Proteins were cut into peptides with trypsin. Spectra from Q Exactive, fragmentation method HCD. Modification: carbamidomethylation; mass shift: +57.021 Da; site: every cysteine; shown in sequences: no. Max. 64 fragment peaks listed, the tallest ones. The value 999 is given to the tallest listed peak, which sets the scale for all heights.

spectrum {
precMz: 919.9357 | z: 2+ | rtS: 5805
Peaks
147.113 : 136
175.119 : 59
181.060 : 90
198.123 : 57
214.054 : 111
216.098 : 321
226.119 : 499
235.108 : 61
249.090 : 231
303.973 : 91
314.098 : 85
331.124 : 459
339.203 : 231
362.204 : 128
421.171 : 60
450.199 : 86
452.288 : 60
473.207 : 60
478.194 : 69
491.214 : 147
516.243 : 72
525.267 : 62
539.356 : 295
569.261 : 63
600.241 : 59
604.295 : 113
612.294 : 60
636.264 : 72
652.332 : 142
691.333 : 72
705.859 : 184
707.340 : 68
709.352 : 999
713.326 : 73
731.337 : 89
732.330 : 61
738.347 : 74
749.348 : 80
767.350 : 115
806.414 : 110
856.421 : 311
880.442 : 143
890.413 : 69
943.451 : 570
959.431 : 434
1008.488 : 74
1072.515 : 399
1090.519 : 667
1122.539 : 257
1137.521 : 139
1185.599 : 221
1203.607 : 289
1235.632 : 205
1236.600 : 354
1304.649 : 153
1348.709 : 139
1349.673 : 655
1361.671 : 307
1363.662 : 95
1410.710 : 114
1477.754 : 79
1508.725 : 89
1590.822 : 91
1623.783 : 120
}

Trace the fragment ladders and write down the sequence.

Since the precursor at m/z 919.9357 has charge 2+, its neutral mass is 1837.857 Da.

The y ions, taken from the C-terminus, build up from water plus a proton (19.018):
y1 147.113: +128.095 = K
y3 362.204: +215.091 = a gap that fits N + T, or Q + S (order open)
y4 525.267: +163.063 = Y
y5 612.294: +87.027 = S
y6 709.352: +97.058 = P
y7 856.421: +147.069 = F
y8 943.451: +87.030 = S
y9 1090.519: +147.068 = F
y10 1203.607: +113.088 = L/I
y11 1304.649: +101.042 = T
y12 1361.671: +57.022 = G
y13 1508.725: +147.054 = F
What remains between the final y ion and the whole peptide (MH+)? 330.14 = a gap, not read here

In the b series, reading runs from the N-terminus and begins at a proton (1.007):
b2 216.098: +215.091 = a gap that fits N + T, or Q + S (order open)
b3 331.124: +115.026 = D
b4 478.194: +147.070 = F
b6 636.264: +158.070 = a gap that fits A + S, or G + T (order open)
b7 749.348: +113.084 = L/I

These singly charged ions give only part of the sequence: [215.091]DFGTLFSFPSY[215.091]K. Read L as L or I.

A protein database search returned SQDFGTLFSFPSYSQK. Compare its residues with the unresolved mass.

SQ weighs 215.091, for the gap of 215.091.
SQ weighs 215.091, for the gap of 215.091.
Its calculated mass is 1837.852 Da, and the precursor gives 1837.857.

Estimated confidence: 0.99
Interpreted peaks: y1 at 147.113 | y3 at 362.204 | y4 at 525.267 | y5 at 612.294 | y6 at 709.352 | y7 at 856.421 | y8 at 943.451 | y9 at 1090.519 | y10 at 1203.607 | y11 at 1304.649 | y12 at 1361.671 | y13 at 1508.725 | y14 at 1623.783 | b2 at 216.098 | b3 at 331.124 | b4 at 478.194 | b6 at 636.264 | b7 at 749.348 | y6-H2O at 691.333 | y9-H2O at 1072.515 | y10-H2O at 1185.599 | b3-NH3 at 314.098 | b7-H2O at 731.337 | b7-NH3 at 732.330 | a4 at 450.199 | internal FS at 235.108 | internal DFGT at 421.171